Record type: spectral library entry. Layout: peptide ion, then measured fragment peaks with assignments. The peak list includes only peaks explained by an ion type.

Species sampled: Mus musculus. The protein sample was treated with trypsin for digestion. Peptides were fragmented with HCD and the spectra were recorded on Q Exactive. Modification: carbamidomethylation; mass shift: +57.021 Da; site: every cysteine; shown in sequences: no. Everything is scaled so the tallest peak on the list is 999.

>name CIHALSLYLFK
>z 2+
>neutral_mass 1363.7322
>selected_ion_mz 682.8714
m/z                 Relative intensity  Annotation
-----------------------------------------------------------
110.071             970                 imm. H
120.081             727                 imm. F
129.102             999                 y1-H2O
130.086             256                 y1-NH3
136.076             576                 imm. Y
147.113             521                 y1
173.129             159                 int. LS-CO
181.108             63                  int. HA-CO
201.123             70                  int. LS
209.103             270                 int. HA
246.127             448                 a2
294.180             446                 y2
322.187             105                 int. IHA
393.170             100                 b3-H2O
411.181             306                 b3
482.219             196                 b4
546.317             558                 y9²⁺
674.362             67                  p-NH3²⁺
770.431             99                  y6
777.404             87                  b7-H2O
795.416             103                 b7
883.530             244                 y7
954.560             223                 y8
958.471             293                 b8
1071.559            79                  b9
1091.610            227                 y9
ID confidence: 99%

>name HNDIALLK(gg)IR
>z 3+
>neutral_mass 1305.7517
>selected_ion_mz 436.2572
m/z                 Relative intensity  Annotation
-----------------------------------------------------------
110.071             508                 imm. H
158.092             42                  y1-NH3
175.119             406                 y1
240.613             37                  b4²⁺
252.108             124                 b2
288.203             589                 y2
322.216             75                  y4²⁺
349.125             96                  b3-H2O
356.227             75                  int. LK(gg)
367.136             361                 b3
452.224             85                  a4
480.220             493                 b4
523.262             78                  a5
530.340             999                 y3
534.231             44                  b5-NH3
551.256             972                 b5
636.347             36                  a6
643.424             992                 y4
664.339             391                 b6
756.506             362                 y5
ID confidence: 99%